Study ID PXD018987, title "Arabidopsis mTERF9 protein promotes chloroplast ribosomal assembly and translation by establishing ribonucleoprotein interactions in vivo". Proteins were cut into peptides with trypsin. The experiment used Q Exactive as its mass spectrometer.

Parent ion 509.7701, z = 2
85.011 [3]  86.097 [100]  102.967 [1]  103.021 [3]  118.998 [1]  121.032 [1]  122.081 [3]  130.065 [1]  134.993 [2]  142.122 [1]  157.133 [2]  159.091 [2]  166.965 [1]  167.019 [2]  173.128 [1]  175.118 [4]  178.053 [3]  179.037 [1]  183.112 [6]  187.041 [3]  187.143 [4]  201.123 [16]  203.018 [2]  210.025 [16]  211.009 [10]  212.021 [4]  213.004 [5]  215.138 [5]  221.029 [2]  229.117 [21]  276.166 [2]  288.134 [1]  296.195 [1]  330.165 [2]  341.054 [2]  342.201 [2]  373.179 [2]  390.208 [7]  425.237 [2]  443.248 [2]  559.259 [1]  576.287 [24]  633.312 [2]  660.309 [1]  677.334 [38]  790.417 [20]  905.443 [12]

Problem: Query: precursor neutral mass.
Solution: The value is 1017.526 Da, the product of (m/z − 1.00728) and 2.

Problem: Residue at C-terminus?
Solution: Arginine, symbol R.

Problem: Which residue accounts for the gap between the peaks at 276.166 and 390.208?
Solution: Observed difference: 114.042. Matching residue: asparagine (N). Residue mass: 114.043.

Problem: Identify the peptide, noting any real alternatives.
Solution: LDITWNTR
Estimated confidence: high, 99%

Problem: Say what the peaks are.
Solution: 86.097: L/I immonium | 159.091: W immonium | 175.118: y1 | 187.143: IT-CO internal | 201.123: a2 | 215.138: IT internal | 229.117: b2 | 276.166: y2 | 288.134: TW internal | 330.165: y5-H2O^2 | 342.201: b3 | 373.179: y3-NH3 | 390.208: y3 | 425.237: b4-H2O | 443.248: b4 | 559.259: y4-NH3 | 576.287: y4 | 660.309: y5-NH3 | 677.334: y5 | 790.417: y6 | 905.443: y7

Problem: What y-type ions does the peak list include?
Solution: y1, y2, y3, y4, y5, y6 and y7.

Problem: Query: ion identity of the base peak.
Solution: m/z 86.097 is L/I immonium: the immonium ion of leucine or isoleucine.

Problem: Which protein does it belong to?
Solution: Transcription termination factor MTERF9, chloroplastic (MTERF9, Q9FM80), residues 324 to 331; it is shared, with other genes numbering 3.